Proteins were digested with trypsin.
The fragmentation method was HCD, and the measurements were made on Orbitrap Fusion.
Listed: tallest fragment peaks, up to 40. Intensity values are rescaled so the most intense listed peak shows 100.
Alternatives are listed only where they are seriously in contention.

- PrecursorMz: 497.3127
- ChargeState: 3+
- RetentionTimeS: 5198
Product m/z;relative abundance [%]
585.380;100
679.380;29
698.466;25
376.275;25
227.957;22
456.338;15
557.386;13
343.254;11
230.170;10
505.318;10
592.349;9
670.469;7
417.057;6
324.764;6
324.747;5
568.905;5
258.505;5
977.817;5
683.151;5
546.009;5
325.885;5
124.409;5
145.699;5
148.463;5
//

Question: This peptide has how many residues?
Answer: Residues: 9.

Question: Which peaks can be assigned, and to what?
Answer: 230.170 tag ion | 343.254 b1 | 376.275 y1 | 456.338 b2 | 505.318 y2 | 557.386 a3 | 585.380 b3 | 592.349 y3 | 670.469 a4 | 679.380 y4 | 698.466 b4

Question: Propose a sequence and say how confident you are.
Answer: [TMT6plex]-LLEIISSEK[TMT6plex]
Probability correct: 0.99
Other possibilities: none found

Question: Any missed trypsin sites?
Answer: None.